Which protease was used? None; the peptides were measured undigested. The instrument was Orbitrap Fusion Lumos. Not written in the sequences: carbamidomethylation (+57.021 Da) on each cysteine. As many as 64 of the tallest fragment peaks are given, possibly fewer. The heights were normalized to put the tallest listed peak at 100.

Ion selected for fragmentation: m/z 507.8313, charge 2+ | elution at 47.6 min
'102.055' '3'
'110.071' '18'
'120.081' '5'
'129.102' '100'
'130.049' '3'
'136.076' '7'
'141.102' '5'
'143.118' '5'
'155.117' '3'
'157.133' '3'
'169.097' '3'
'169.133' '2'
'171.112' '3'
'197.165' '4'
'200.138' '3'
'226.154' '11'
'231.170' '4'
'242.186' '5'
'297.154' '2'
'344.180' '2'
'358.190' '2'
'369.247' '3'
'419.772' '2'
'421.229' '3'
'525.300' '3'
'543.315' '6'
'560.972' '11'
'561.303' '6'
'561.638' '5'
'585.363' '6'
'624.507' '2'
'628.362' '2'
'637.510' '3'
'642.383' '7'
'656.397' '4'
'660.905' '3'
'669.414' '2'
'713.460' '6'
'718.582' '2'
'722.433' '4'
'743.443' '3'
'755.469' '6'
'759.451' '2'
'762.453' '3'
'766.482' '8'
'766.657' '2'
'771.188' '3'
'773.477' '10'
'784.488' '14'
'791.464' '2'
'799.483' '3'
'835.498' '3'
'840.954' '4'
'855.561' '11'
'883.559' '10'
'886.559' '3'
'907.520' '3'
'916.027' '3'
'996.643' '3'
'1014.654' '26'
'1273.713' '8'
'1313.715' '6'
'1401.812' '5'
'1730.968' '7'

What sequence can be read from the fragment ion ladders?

With a charge of 2+, the precursor at m/z 507.8313 amounts to 1013.648 Da as a neutral molecule.

The y series goes from the C-terminus, and its starting value is water plus a proton (19.018):
y2 231.170: +212.152 = possibly L/I + V
y(n) 773.477: +542.307 = a stretch that the mass alone does not identify
y(n) 886.559: +113.082 = L/I
How far from the last y ion to MH+? 128.10 = K

b fragments, read from the N-terminus, starting with one proton (1.007):
b2 242.186: +241.179 = possibly K + L/I
b(n) 585.363: +343.177 = a stretch that the mass alone does not identify
b(n) 713.460: +128.097 = K
b(n) 784.488: +71.028 = A
b(n) 883.559: +99.071 = V
From: last b ion; to: whole peptide (MH+ - H2O); difference: 113.09 = L/I

These steps get as far as KL(343.177 Da)KAVL, leaving the gaps open. I and L are not distinguished.

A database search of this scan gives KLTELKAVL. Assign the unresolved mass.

343.177: TEL, 343.174 by calculation
Its calculated mass is 1013.648 Da, and the precursor gives 1013.648.

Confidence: firm, 99%
Peak assignments: 231.170: y_2; 773.477: y_7; 886.559: y_8; 242.186: b_2; 585.363: b_5; 713.460: b_6; 784.488: b_7; 883.559: b_8; 755.469: y_7-H2O; 766.482: b_7-H2O; 855.561: a_8; 1014.654: prec; 102.055: immonium E